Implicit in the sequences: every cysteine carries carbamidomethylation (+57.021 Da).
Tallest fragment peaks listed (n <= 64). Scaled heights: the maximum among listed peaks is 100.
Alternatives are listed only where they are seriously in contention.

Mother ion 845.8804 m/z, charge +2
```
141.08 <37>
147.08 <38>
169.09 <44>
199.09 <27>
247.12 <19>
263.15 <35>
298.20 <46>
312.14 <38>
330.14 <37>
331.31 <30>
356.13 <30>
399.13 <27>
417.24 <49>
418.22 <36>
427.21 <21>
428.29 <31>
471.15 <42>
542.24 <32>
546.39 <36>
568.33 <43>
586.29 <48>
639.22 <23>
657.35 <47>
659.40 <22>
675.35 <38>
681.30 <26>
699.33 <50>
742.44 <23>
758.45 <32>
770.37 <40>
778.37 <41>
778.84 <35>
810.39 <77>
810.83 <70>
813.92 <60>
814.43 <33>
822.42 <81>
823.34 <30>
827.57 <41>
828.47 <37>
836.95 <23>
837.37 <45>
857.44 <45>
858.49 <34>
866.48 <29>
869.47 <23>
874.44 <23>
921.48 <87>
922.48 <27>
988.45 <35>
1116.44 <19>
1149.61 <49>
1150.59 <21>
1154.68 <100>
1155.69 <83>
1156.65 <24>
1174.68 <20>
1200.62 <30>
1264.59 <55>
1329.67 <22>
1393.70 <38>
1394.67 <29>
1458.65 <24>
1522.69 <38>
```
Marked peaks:
147.08 y1 +K
417.24 y4 +NGV
546.39 y5 +E
675.35 y6 +E
822.42 y7 +M(ox)
921.48 y8 +V
1149.61 y10 +DI
1264.59 y11 +D
1393.70 y12 +E
1522.69 y13 +E
810.39 y14^2 +P
169.09 b2 +AP
298.20 b3 +E
427.21 b4 +E
542.24 b5 +D
657.35 b6 +D
770.37 b7 +I
869.47 b8 +V
639.22 b6-H2O
141.08 a2
399.13 a4
742.44 a7
836.95 precursor-H2O^2
823.34 y7 M+1
922.48 y8 M+1
1150.59 y10 M+1
1394.67 y12 M+1
Candidate sequences:
1. APEEDDIVM(ox)EENGVK (0.99)
Molecular formula: C69H111N17O30S
Monoisotopic mass: 1689.7403 Da
Precursor mass error: +3.5 ppm
Explained intensity: 44%
Backbone bonds with an ion: 12 of 14
Taxon: Nitrosopumilus maritimus
Neutral mass: 1689.746 Da
Order not shown by the fragments: N12-V14

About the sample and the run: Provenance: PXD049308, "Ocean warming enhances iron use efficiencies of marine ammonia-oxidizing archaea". Sample species: Nitrosopumilus maritimus SCM1. Recorded for this sample: strain: SCM1; material: whole cells; medium: trace metal clean medium with 1 mM ammonia. Proteolysis was carried out with trypsin. These spectra were measured on Orbitrap Fusion. MS2 resolution: low (0.5 m/z tolerance).